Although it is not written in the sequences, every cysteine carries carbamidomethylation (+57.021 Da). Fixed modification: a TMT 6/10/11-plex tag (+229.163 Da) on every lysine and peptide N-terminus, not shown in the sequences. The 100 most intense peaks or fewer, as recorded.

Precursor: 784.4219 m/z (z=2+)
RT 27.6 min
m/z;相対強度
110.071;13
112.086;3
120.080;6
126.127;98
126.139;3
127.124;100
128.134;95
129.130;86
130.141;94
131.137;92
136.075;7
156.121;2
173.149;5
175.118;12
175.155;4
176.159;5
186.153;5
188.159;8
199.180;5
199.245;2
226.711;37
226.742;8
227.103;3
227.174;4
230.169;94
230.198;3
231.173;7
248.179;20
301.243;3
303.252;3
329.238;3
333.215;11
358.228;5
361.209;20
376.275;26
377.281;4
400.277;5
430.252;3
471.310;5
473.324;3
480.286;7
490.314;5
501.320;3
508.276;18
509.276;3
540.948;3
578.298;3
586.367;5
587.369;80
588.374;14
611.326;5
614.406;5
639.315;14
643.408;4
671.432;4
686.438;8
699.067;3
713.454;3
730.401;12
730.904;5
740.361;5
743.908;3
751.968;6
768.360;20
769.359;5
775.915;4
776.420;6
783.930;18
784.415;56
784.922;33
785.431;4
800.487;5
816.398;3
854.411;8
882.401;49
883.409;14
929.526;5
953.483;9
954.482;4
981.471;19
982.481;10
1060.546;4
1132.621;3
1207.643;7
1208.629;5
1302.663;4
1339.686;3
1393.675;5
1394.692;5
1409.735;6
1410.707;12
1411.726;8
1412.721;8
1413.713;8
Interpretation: MFMENVPNK [0.99]
Modified residues: only the fixed ones; Chemical formula: C64[13C]8H116N14[15N]2O18S2; Error: -0.7 ppm; Order not shown by the fragments: none
Peak annotations:
- imm F, 120.080
- reporter ion, 126.127
- reporter ion, 127.124
- reporter ion, 128.134
- reporter ion, 129.130
- reporter ion, 130.141
- reporter ion, 131.137
- intact tag, 230.169
- intact tag isotope, 231.173
- a1, 333.215
- b1, 361.209
- y1, 376.275
- y1 isotope, 377.281
- a2, 480.286
- y2, 490.314
- b2, 508.276
- b2 isotope, 509.276
- y3, 587.369
- y3 isotope, 588.374
- a3, 611.326
- b3, 639.315
- y4, 686.438
- a4, 740.361
- b4, 768.360
- b4 isotope, 769.359
- precursor-NH3++, 775.915
- precursor-NH3++ isotope, 776.420
- precursor++, 784.415
- precursor++ isotope, 784.922
- precursor++ 2nd isotope, 785.431
- y5, 800.487
- a5, 854.411
- b5, 882.401
- b5 isotope, 883.409
- y6, 929.526
- a6, 953.483
- a6 isotope, 954.482
- b6, 981.471
- b6 isotope, 982.481
- y7, 1060.546
- y8, 1207.643
- y8 isotope, 1208.629

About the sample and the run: Source organism: Arabidopsis thaliana. The study compares the proteome response to endoplasmic reticulum stress, induced by tunicamycin, in seedlings of two Arabidopsis ecotypes (Col and Ler) differing in stress sensitivity, with a bzip28 bzip60 double mutant in the Col background as a further control. Untreated and treated seedlings were analysed in three biological replicates using TMT isobaric labelling, so each run holds a mix of conditions. The peptides come from proteins digested with trypsin. The fragmentation method was HCD, and the measurements were made on Q Exactive.